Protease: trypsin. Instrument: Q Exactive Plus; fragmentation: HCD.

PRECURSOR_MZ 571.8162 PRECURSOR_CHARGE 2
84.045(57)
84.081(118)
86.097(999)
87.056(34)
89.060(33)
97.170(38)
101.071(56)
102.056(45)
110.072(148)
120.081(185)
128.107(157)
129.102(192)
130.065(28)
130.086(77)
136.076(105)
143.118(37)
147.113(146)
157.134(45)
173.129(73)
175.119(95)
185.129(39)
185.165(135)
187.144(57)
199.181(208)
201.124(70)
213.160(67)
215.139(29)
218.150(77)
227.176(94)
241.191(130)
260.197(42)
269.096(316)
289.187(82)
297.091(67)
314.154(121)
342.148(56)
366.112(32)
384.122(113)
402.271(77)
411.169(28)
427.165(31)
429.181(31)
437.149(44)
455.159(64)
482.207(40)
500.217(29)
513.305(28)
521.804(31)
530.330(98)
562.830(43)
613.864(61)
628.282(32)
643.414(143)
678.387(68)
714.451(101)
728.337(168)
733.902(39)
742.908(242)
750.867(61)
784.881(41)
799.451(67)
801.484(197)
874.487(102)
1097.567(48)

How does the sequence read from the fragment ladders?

The neutral mass of the precursor (m/z 571.8162, 2+) is 1141.618 Da.

y-ion ladder, read starting at the C-terminus, from H2O plus a proton (19.018):
y1 147.113: +128.095 = K
y2 218.150: +71.037 = A
y3 289.187: +71.037 = A
y4 402.271: +113.084 = L/I
y5 530.330: +128.059 = Q
y6 643.414: +113.084 = L/I
y7 714.451: +71.037 = A
y8 801.484: +87.033 = S
Last y -> MH+ (whole peptide): 341.14 = a gap that could be C(+125.05) + L/I

b ions, from the N-terminus, starting at a proton (1.007):
b2 342.148: +341.141 = a gap that could be C(+125.05) + L/I
b3 429.181: +87.033 = S
b4 500.217: +71.036 = A

Putting the steps together: (341.141 Da)SALQLAAK. This is not a full sequence. Any L could be I.

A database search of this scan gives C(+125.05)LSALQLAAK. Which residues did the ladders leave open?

341.141 = C(+125.05)L (calculated 341.141)
Peptide mass: 1141.617 Da (calculated).

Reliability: 0.99
Fragment annotation:
147.113: y1+
218.150: y2+
289.187: y3+
402.271: y4+
530.330: y5+
643.414: y6+
714.451: y7+
801.484: y8+
342.148: b2+
429.181: b3+
500.217: b4+
129.102: y1-H2O+
130.086: y1-NH3+
201.124: y2-NH3+
513.305: y5-NH3+
411.169: b3-H2O+
482.207: b4-H2O+
314.154: a2+
84.045: imm(Q-NH3)
84.081: imm(K-NH3)
86.097: imm(L/I)
101.071: imm(Q)